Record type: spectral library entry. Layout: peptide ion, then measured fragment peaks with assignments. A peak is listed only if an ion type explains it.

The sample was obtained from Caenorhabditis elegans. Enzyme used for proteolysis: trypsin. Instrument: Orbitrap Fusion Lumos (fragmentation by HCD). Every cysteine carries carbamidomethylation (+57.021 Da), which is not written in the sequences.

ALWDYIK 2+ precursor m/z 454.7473
129.102 11 y1-H2O
130.087 7 y1-NH3
136.076 33 imm. Y
147.113 23 y1
157.134 100 a2
159.092 27 imm. W
185.129 20 b2
260.198 25 y2
302.116 52 internal WD
354.175 13 y5-NH3²⁺
392.184 12 internal DYI
423.264 39 y3
465.181 42 internal WDY
538.292 35 y4
724.372 90 y5
Confidence: 0.99

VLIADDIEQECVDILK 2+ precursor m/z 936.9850
129.103 6 y1-H2O
147.113 12 y1
185.129 9 internal IA
185.165 62 a2
199.181 8 internal LI-CO
201.124 5 internal DI-CO
213.160 100 b2
227.176 9 internal LI
229.118 5 internal DI
240.099 5 internal EQ-H2O
258.109 6 internal EQ
260.197 12 y2
298.215 4 internal LIA
300.159 6 internal IAD
302.100 16 internal ADD
326.245 32 b3
328.186 5 internal VDI
344.149 5 internal DDI
373.283 12 y3
375.134 8 internal CVD
415.184 30 internal IADD
488.310 26 y4
587.377 12 y5
609.327 6 b6-H2O
627.340 9 b6
747.409 25 y6
876.455 27 y7
987.475 20 y8-NH3
1004.510 24 y8
1115.537 13 y9-H2O
1133.554 56 y9
1246.638 16 y10
1361.667 23 y11
1476.688 39 y12
1547.727 46 y13
Confidence: 0.99

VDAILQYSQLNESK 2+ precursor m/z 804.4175
129.103 11 y1-H2O
157.134 12 internal AI-CO
185.129 7 internal AI
215.104 52 b2
227.175 8 internal IL
228.136 8 internal LN
234.145 20 y2
242.151 10 internal LQ
286.142 100 b3
300.158 30 internal DAI
345.180 12 y3-H2O
371.231 31 a4
399.226 39 b4
477.234 31 y4
539.760 9 y9-H2O²⁺
590.317 24 y5
718.378 10 y6
968.475 75 y8
1078.520 16 y9-H2O
1079.505 41 y9-NH3
1096.534 50 y9
1192.584 11 y10-NH3
1209.616 80 y10
Confidence: 0.99

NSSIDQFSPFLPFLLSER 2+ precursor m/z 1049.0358
120.081 2 imm. F
175.119 9 y1
183.148 4 internal LP-CO
185.093 3 internal SP
202.082 13 b2
211.144 4 internal LP
244.094 9 internal DQ
245.128 4 internal PF
271.105 16 b3-H2O
289.118 4 b3
357.179 5 internal IDQ
358.214 6 internal PFL
384.190 6 b4-H2O
391.198 6 y3
402.203 4 b4
504.275 5 y4
517.228 4 b5
792.351 3 b7
861.485 57 y7
974.573 11 y8
1040.505 7 parent-NH3²⁺
1121.648 5 y9
1218.692 100 y10
1305.723 73 y11
1434.751 5 y12-H2O
1452.789 33 y12
1563.808 8 y13-NH3
1580.834 14 y13
1695.877 28 y14
1808.952 5 y15
Confidence: 0.99